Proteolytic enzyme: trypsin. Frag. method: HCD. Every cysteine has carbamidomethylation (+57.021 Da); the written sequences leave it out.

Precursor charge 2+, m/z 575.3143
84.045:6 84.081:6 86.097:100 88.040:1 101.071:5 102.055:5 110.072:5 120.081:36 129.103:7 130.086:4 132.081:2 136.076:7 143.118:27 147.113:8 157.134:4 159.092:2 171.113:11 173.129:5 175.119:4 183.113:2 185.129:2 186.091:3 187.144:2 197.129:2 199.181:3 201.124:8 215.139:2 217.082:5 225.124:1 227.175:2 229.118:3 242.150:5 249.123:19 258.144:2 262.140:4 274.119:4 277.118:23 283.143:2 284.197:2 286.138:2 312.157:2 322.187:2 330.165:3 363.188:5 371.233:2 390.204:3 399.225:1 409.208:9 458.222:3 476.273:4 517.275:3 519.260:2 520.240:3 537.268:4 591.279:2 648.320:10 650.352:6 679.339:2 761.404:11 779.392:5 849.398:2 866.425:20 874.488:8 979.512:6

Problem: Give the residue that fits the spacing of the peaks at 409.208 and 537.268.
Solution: That is a gap of 128.060, so it matches glutamine (Q) (residue mass 128.059).

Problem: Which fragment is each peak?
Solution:
* 147.11 = y1 +K
* 262.14 = y2 +D
* 409.21 = y3 +F
* 537.27 = y4 +Q
* 650.35 = y5 +L
* 779.39 = y6 +E
* 390.20 = y6++
* 866.43 = y7 +S
* 979.51 = y8 +I
* 171.11 = b2 +GL
* 284.20 = b3 +I
* 371.23 = b4 +S
* 129.10 = y1-H2O
* 130.09 = y1-NH3
* 519.26 = y4-H2O
* 520.24 = y4-NH3
* 849.40 = y7-NH3
* 143.12 = a2
* 173.13 = int. IS-CO
* 183.11 = int. IS-H2O
* 199.18 = int. LI-CO
* 201.12 = int. IS
* 217.08 = int. SE
* 227.18 = int. LI
* 242.15 = int. LQ
* 312.16 = int. ISE-H2O
* 330.17 = int. ISE
* 458.22 = int. SELQ
* 84.05 = Imm-E-H2O
* 84.08 = Imm-K-NH3
* 86.10 = Imm-L/I
* 88.04 = Imm-D
* 101.07 = Imm-Q
* 102.06 = Imm-E
* 120.08 = Imm-F

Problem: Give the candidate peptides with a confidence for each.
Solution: GLISELQFDK
Est. probability: 0.99